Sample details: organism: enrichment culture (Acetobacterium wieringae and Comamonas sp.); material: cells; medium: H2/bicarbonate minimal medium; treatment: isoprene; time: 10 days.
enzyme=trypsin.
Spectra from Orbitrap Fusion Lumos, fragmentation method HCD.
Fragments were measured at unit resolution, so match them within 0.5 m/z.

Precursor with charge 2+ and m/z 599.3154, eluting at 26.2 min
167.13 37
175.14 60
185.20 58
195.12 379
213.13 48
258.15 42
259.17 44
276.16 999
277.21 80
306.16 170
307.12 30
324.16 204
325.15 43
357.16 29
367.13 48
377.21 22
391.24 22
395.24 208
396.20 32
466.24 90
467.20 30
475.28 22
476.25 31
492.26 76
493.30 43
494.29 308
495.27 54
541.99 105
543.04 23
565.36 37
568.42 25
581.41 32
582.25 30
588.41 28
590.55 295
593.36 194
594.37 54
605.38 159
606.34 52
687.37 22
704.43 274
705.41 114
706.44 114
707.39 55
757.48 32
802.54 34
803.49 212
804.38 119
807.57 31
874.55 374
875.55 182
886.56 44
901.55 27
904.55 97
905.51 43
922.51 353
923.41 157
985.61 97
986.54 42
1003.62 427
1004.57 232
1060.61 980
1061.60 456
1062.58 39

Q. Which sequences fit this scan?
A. HGEAVVLTDTR - 0.99

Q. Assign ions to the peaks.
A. y2 = 276.16 | y10 = 1060.61 | y10 isotope = 1061.60 | y9 = 1003.62 | b2 = 195.12 | y8 = 874.55 | b9 = 922.51 | b5 = 494.29 | precursor-H2O 2+ = 590.55 | y6 = 704.43 | y9 isotope = 1004.57 | y7 = 803.49 | b4 = 395.24 | b3 = 324.16 | b6 = 593.36 | y8 isotope = 875.55 | b3-H2O = 306.16 | y5 = 605.38 | b9 isotope = 923.41 | y7 isotope = 804.38 | b7 = 706.44 | y6 isotope = 705.41 | b9-H2O = 904.55 | y9-H2O = 985.61 | a5 = 466.24 | y4 = 492.26 | y1 = 175.14 | b7 isotope = 707.39 | b5 isotope = 495.27 | b6 isotope = 594.37 | y5 isotope = 606.34 | a4 = 367.13 | y2-NH3 = 259.17 | b9-H2O isotope = 905.51 | y2-H2O = 258.15 | a2 = 167.13 | a6 = 565.36 | b4 isotope = 396.20 | b5-H2O = 476.25 | b8 = 807.57 | y5-NH3 = 588.41 | y3 = 391.24 | y4-NH3 = 475.28 | b4-H2O = 377.21 | y6-NH3 = 687.37